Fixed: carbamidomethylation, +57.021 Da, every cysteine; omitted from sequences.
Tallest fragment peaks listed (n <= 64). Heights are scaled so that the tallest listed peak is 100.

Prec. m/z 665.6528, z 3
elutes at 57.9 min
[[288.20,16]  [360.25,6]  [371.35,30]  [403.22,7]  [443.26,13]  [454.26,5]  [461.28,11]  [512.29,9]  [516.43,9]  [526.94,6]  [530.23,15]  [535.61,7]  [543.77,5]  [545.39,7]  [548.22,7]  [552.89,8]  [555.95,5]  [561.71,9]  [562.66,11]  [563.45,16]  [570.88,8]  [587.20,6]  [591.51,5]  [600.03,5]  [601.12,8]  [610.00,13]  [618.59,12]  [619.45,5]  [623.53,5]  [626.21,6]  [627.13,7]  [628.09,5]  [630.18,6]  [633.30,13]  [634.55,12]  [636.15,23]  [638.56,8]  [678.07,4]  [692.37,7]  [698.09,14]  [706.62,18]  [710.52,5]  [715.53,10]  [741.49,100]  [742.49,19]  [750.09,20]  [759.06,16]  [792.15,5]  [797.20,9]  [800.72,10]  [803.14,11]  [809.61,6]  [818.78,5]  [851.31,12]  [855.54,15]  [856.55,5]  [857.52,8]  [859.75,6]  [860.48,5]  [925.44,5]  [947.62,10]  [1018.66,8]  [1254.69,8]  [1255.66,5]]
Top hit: EFTTSGSSQNTNPQLDLR [99%]
Modifications: none | Theoretical neutral mass: 1993.9341 Da | Matched intensity: 53% | Bond coverage: 11 of 17 | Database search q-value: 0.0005 | Protein: DUF1410 domain-containing protein (mhp446, Q600K9) | Organism: Mesomycoplasma hyopneumoniae
Explained peaks: y2 at 288.20, b3-18 at 360.25, y6(2+) at 371.35, y3 at 403.22, b9-18(2+) at 454.26, b4-18 at 461.28, y4 at 516.43, b5-18 at 548.22, b11-18(2+) at 561.71, b11(2+) at 570.88, y10(2+) at 600.03, y11-18(2+) at 634.55, b7-18 at 692.37, y13-18(2+) at 706.62, b7 at 710.52, y13(2+) at 715.53, y6 at 741.49, y6+i at 742.49, y14-18(2+) at 750.09, y14(2+) at 759.06, b15(2+) or b8 at 797.20, y15(2+) at 809.61, y7 at 855.54, y7+i at 856.55, b9 at 925.44, b12 at 1254.69, b12+i at 1255.66

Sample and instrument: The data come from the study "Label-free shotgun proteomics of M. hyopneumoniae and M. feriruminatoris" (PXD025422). Organisms in this study: Mesomycoplasma hyopneumoniae 232 and Mycoplasma feriruminatoris. Experimental condition: strain: 232; material: cells; medium: Hayflick medium without glucose with 0.5% sodium pyruvate; time: 48 h growth. The protease here was trypsin. Acquisition: CID on LTQ Orbitrap Velos. Fragment tolerance: 0.5 m/z.